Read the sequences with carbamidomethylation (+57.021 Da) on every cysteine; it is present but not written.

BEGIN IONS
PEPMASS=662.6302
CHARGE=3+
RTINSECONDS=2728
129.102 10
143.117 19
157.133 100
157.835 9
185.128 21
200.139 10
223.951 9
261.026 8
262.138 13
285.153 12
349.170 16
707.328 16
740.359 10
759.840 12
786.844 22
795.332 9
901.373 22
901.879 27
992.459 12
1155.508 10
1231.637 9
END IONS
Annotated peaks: y1-H2O (129.10), a2 (157.13), b2 (185.13), y2 (262.14), y3 (349.17), y6 (740.36), y13++ (786.84), y15++ (901.37), y15++ 13C (901.88), y9 (1155.51)
Rank 1: AIDNCGSLYHDFLMSDK
Confidence: 90%
Theoretical neutral mass: 1984.8659 Da
Mass error: +1.4 ppm
Bonds covered: 6 of 16
Species: Caenorhabditis elegans
Observed mass: 1984.869 Da
Residues whose order the peaks leave open: A1-I2, D3-N4, C5-L8, Y9-D11, F12-M14, D16-K17

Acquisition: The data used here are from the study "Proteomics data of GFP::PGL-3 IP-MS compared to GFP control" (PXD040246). In terms of species, the sample is from Caenorhabditis elegans. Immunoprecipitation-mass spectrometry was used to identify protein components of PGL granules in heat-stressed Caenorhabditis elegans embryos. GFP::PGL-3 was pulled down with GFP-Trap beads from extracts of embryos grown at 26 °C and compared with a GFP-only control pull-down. The peptides come from proteins digested with trypsin. Acquisition: HCD on Orbitrap Exploris 480.